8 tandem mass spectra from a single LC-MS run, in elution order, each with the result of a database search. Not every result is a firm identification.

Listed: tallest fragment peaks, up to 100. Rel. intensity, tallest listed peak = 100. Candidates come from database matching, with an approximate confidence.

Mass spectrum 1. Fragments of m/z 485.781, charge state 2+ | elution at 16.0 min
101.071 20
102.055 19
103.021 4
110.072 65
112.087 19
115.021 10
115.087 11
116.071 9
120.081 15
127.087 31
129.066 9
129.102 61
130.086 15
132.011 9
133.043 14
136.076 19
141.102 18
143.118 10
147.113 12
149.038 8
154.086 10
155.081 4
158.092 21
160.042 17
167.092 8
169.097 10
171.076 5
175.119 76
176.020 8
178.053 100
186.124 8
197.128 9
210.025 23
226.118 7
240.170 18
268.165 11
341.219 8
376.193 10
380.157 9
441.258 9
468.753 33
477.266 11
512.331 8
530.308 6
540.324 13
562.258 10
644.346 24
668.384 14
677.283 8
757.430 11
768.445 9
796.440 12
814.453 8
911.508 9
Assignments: 101.071 = imm Q | 112.087 = imm R-NH3 | 158.092 = y(1)-NH3 | 175.119 = y(1) | 441.258 = b(3) | 477.266 = precursor-NH3(2+) | 512.331 = a(4) | 530.308 = y(4) | 540.324 = b(4) | 644.346 = y(5) | 668.384 = b(5) | 757.430 = y(6) | 768.445 = a(6) | 796.440 = b(6)
Likeliest peptide: [Carbamidomethyl]-RINVQQR - toss-up, 60%
Precursor neutral mass: 969.547 Da

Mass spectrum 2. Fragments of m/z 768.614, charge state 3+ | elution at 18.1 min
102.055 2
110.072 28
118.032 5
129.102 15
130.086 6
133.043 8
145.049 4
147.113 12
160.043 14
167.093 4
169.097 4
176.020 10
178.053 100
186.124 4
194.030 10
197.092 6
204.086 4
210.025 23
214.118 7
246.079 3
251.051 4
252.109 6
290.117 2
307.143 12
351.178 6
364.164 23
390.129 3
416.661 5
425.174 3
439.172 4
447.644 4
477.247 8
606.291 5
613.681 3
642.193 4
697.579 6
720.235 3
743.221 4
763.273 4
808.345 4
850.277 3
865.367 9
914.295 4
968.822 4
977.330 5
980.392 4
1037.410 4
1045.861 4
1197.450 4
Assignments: 102.055 = imm E | 110.072 = imm H | 129.102 = y(1)-H2O | 130.086 = y(1)-NH3 | 133.043 = imm C(cam) | 147.113 = y(1) | 186.124 = a(2) | 197.092 = b(2)-NH3 | 214.118 = b(2) | 290.117 = y(2)-NH3 | 307.143 = y(2) | 351.178 = b(3) | 364.164 = y(3) | 439.172 = b(7)(2+) | 477.247 = y(4) | 606.291 = y(5) | 697.579 = y(18)(3+) | 720.235 = b(12)(2+) | 808.345 = y(7) | 865.367 = y(8) | 914.295 = b(16)(2+) | 968.822 = y(17)-NH3(2+) | 977.330 = y(17)(2+) | 980.392 = y(9) | 1037.410 = y(10) | 1045.861 = y(18)(2+) | 1197.450 = y(11)
Likeliest peptide: VNHC[Carbamidomethyl]DGH[Carbamidomethyl]DDC[Carbamidomethyl]GDGSDEIGC[Carbamidomethyl]K - likely, 65% / VNHC[Carbamidomethyl]D[Carbamidomethyl]GHDDC[Carbamidomethyl]GDGSDEIGC[Carbamidomethyl]K - long shot, 5%
The site of the modification is ambiguous.
Precursor neutral mass: 2302.820 Da

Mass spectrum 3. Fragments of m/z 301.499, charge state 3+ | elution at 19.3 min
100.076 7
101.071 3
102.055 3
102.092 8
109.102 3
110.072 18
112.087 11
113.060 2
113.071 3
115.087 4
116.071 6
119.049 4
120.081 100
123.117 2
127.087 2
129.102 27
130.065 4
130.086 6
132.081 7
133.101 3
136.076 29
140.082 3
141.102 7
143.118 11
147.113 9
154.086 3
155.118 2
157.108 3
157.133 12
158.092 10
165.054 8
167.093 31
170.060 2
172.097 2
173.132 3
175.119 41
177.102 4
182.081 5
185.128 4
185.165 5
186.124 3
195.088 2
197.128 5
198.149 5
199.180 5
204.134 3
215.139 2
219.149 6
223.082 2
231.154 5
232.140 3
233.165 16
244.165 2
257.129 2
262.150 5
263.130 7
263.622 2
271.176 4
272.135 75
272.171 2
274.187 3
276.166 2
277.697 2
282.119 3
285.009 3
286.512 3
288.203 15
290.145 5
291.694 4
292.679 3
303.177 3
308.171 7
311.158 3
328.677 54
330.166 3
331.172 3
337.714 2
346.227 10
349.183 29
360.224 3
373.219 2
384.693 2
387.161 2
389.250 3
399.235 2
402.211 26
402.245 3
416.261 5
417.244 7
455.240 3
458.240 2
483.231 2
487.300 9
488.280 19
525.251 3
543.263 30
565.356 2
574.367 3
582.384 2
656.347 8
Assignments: 110.072 = imm H | 112.087 = imm R-NH3 | 120.081 = imm F | 157.108 = y(1)-H2O | 158.092 = y(1)-NH3 | 175.119 = y(1) | 219.149 = a(2) | 262.150 = y(2) | 263.130 = y(4)-H2O(2+) | 263.622 = y(4)-NH3(2+) | 272.135 = y(4)(2+) | 282.119 = int. H[Carbamidomethyl]S | 308.171 = int. LH[Carbamidomethyl] | 328.677 = y(5)(2+) | 331.172 = y(3)-H2O | 349.183 = y(3) | 360.224 = b(3) | 402.211 = y(6)(2+) | 455.240 = int. FLH[Carbamidomethyl] | 525.251 = y(4)-H2O | 543.263 = y(4) | 656.347 = y(5)
Likeliest peptide: VFLH[Carbamidomethyl]SSR - very likely, 90%
Share of listed intensity explained: 51%
Backbone bonds with an ion: 6 of 6
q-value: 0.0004
Precursor neutral mass: 901.475 Da

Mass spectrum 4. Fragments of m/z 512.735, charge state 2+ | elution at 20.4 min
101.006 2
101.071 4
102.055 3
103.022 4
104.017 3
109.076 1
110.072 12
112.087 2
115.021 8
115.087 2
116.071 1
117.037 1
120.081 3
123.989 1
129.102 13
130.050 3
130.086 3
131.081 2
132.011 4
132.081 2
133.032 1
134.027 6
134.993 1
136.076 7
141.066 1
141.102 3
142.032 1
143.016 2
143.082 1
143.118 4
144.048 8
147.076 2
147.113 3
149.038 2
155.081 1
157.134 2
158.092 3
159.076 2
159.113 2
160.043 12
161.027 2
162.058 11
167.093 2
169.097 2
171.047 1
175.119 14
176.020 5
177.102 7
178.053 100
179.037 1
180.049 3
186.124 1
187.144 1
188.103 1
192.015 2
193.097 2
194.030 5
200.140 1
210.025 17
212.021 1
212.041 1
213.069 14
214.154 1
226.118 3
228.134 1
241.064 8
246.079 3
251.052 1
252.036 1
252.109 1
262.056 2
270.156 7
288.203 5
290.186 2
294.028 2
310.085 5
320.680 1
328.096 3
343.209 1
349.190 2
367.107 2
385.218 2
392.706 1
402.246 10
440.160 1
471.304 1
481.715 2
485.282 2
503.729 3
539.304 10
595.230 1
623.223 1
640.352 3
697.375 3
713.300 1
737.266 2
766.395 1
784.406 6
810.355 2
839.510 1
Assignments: 110.072 = imm H | 112.087 = imm R-NH3 | 158.092 = y(1)-NH3 | 175.119 = y(1) | 213.069 = a(2) | 241.064 = b(2) | 270.156 = y(4)(2+) | 288.203 = y(2) | 310.085 = b(3)-H2O | 320.680 = y(5)(2+) | 328.096 = b(3) | 349.190 = y(6)(2+) | 367.107 = b(4)-H2O | 385.218 = y(3)-NH3 | 392.706 = y(7)(2+) | 402.246 = y(3) | 503.729 = precursor-H2O(2+) | 539.304 = y(4) | 595.230 = a(6) | 623.223 = b(6) | 640.352 = y(5) | 697.375 = y(6) | 737.266 = b(7) | 766.395 = y(7)-H2O | 784.406 = y(7)
Likeliest peptide: C[Pyro-carbamidomethyl]PSGTHNIR - likely, 70%
Precursor neutral mass: 1023.455 Da

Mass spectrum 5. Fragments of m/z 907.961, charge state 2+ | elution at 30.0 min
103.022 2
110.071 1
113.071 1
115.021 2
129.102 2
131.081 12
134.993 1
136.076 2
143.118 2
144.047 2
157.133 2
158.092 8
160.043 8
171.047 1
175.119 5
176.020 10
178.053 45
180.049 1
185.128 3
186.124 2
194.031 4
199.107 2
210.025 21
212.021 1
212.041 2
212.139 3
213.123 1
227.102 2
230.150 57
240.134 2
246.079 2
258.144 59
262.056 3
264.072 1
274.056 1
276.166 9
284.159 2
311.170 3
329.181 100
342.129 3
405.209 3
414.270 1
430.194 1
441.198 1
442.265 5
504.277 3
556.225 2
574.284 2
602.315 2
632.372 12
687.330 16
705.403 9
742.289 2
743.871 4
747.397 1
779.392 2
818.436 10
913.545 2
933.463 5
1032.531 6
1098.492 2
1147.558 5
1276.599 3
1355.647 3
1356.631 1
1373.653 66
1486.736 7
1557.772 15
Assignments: 131.081 = a(1) | 157.133 = int. AL-CO | 158.092 = y(1)-NH3 | 175.119 = y(1) | 185.128 = int. AL | 199.107 = int. PE-CO | 227.102 = int. PE | 230.150 = a(2) | 240.134 = b(2)-H2O | 258.144 = b(2) | 276.166 = y(2) | 311.170 = b(3)-H2O | 329.181 = b(3) | 342.129 = int. PED | 405.209 = y(3) | 414.270 = a(4) | 430.194 = int. DADK | 441.198 = int. PEDV | 442.265 = b(4) | 504.277 = y(4) | 556.225 = int. PEDVD | 574.284 = y(10)(2+) | 632.372 = y(5) | 687.330 = y(12)(2+) | 743.871 = y(13)(2+) | 747.397 = y(6) | 779.392 = y(14)(2+) | 818.436 = y(7) | 933.463 = y(8) | 1032.531 = y(9) | 1147.558 = y(10) | 1276.599 = y(11) | 1355.647 = y(12)-H2O | 1356.631 = y(12)-NH3 | 1373.653 = y(12) | 1486.736 = y(13) | 1557.772 = y(14)
Likeliest peptide: [Carbamidomethyl]-TVALPEDVDADKVETR - likely, 70%
Precursor neutral mass: 1813.907 Da

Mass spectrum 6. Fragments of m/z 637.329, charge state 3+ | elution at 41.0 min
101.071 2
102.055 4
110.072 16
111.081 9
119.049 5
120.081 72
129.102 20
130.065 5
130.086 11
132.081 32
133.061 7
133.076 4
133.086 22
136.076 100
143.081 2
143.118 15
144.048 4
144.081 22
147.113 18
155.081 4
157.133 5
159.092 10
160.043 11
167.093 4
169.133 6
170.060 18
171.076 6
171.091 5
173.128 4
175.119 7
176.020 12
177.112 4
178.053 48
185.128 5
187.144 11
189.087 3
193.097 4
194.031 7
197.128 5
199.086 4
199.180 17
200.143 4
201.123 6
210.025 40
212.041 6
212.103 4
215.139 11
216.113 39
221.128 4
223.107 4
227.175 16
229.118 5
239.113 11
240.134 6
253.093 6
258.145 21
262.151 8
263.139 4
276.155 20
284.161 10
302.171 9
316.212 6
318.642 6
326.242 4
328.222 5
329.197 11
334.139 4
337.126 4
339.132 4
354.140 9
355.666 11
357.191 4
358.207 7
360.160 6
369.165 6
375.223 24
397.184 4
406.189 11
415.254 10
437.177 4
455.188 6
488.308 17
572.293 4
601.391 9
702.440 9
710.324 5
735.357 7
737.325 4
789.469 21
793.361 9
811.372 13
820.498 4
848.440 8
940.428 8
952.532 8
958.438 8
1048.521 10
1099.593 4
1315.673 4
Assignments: 102.055 = imm E | 110.072 = imm H | 120.081 = imm F | 129.102 = y(1)-H2O | 130.086 = y(1)-NH3 | 136.076 = imm Y | 147.113 = y(1) | 159.092 = imm W | 171.076 = int. ST-H2O | 187.144 = int. IT-CO | 189.087 = int. ST | 197.128 = int. IT-H2O | 199.180 = int. LI-CO | 201.123 = int. VE-CO | 215.139 = int. IT | 216.113 = a(1) | 227.175 = int. LI | 229.118 = int. VE | 239.113 = int. TH | 253.093 = int. HD | 258.145 = y(2)-H2O | 276.155 = y(2) | 284.161 = int. STL-H2O | 302.171 = int. STL | 326.242 = int. LIV | 328.222 = int. TLI | 329.197 = a(2) | 354.140 = int. THD | 355.666 = b(5)(2+) | 357.191 = b(2) | 375.223 = y(3) | 397.184 = b(6)-H2O(2+) | 406.189 = b(6)(2+) | 415.254 = int. STLI | 455.188 = int. THDT | 488.308 = y(4) | 601.391 = y(5) | 702.440 = y(6) | 710.324 = b(5) | 789.469 = y(7) | 793.361 = b(6)-H2O | 811.372 = b(6) | 940.428 = b(7)-H2O | 952.532 = y(8) | 958.438 = b(7) | 1099.593 = y(9) | 1315.673 = y(11)
Likeliest peptide: [Carbamidomethyl]-WITHDTFYSTLIVEK - toss-up, 60% / WITH[Carbamidomethyl]DTFYSTLIVEK - long shot, 10%
The site of the modification is ambiguous.
Precursor neutral mass: 1908.965 Da

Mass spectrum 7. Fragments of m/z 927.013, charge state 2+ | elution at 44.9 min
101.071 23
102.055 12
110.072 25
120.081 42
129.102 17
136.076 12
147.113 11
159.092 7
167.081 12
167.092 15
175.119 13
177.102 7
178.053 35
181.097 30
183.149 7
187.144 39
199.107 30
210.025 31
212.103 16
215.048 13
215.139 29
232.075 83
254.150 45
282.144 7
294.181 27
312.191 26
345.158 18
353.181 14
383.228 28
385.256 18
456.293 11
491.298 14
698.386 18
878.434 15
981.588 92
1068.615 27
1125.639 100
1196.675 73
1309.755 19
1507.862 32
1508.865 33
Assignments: 120.081 = imm F | 175.119 = y(1) | 181.097 = int. PT-H2O | 187.144 = int. TL-CO | 199.107 = int. PT | 215.139 = int. TL | 232.075 = b(2) | 282.144 = int. SPP | 294.181 = int. LPT-H2O | 312.191 = int. LPT | 345.158 = b(3) | 383.228 = int. PTLA | 385.256 = y(3) | 456.293 = y(4) | 491.298 = y(9)(2+) | 981.588 = y(9) | 1068.615 = y(10) | 1125.639 = y(11) | 1196.675 = y(12) | 1309.755 = y(13) | 1507.862 = y(15) | 1508.865 = y(15) 13C
Likeliest peptide: AC[Carbamidomethyl]LPTLAGSPPLFAAPLR as its M+1 isotope - near certain, 99%
Share of listed intensity explained: 70%
Backbone bonds with an ion: 10 of 17
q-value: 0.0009
Precursor neutral mass: 1852.011 Da (M+1 peak)

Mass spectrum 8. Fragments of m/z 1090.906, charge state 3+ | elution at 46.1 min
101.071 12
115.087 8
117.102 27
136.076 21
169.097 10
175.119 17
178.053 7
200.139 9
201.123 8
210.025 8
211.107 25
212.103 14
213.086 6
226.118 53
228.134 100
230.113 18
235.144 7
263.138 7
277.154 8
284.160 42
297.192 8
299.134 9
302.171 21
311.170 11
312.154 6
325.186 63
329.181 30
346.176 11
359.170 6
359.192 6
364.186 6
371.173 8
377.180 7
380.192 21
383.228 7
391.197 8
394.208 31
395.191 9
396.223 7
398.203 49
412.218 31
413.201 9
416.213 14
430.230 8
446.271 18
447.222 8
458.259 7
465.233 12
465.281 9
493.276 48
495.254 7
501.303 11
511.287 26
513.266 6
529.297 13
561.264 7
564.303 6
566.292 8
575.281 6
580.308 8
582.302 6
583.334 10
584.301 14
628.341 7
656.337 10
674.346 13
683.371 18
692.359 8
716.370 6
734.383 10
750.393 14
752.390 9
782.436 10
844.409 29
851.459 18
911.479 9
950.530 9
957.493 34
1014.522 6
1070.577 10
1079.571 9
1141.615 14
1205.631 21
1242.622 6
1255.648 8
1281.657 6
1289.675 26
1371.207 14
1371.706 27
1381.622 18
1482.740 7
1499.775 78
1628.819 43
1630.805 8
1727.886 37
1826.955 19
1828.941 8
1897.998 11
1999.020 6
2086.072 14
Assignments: 101.071 = imm Q | 136.076 = imm Y | 169.097 = int. PA | 175.119 = y(1) | 200.139 = a(2) | 201.123 = int. SI | 211.107 = b(2)-NH3 | 212.103 = int. QT-H2O | 226.118 = int. PQ | 228.134 = b(2) | 230.113 = int. QT | 277.154 = int. IY | 284.160 = int. TSI-H2O | 302.171 = int. TSI | 311.170 = b(3)-H2O | 312.154 = b(3)-NH3 | 325.186 = int. PQV | 329.181 = b(3) | 346.176 = int. SIY-H2O | 359.170 = int. PFN | 359.192 = int. VSTA | 364.186 = int. SIY | 394.208 = int. PAPQ | 396.223 = int. APQV | 398.203 = b(4)-H2O | 412.218 = int. PQVS | 416.213 = b(4) | 430.230 = int. QTSI | 446.271 = y(4) | 465.233 = int. TSIY | 493.276 = int. PAPQV | 501.303 = a(5) | 511.287 = b(5)-H2O | 513.266 = int. PQVST | 529.297 = b(5) | 580.308 = int. PAPQVS | 583.334 = y(5) | 584.301 = int. PQVSTA | 674.346 = b(6)-H2O | 692.359 = b(6) | 750.393 = y(13)(2+) | 844.409 = y(7) | 1070.577 = y(9) | 1141.615 = y(10) | 1205.631 = y(22)(2+) | 1255.648 = y(11) | 1289.675 = y(24)(2+) | 1371.207 = y(25)(2+) | 1371.706 = y(25)(2+) 13C | 1482.740 = y(13)-NH3 | 1499.775 = y(13) | 1628.819 = y(14) | 1727.886 = y(15) | 1826.955 = y(16) | 1897.998 = y(17) | 2086.072 = y(19)
Likeliest peptide: VQTSIYPAPQVSTAVVEPFNAILC[Carbamidomethyl]THGTLR as its M+1 isotope - near certain, 99%
Share of listed intensity explained: 74%
Backbone bonds with an ion: 19 of 29
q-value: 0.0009
Precursor neutral mass: 3269.696 Da (M+1 peak)

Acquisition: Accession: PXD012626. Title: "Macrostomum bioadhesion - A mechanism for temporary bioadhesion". Sample species: Macrostomum lignano. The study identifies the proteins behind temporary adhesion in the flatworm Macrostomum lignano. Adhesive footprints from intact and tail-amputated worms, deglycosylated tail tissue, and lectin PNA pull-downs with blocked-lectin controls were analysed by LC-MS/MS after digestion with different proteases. Conditions of this sample: strain: DV1; material: adhesive footprints. The enzyme used for digestion was trypsin. Setup: Q Exactive, HCD.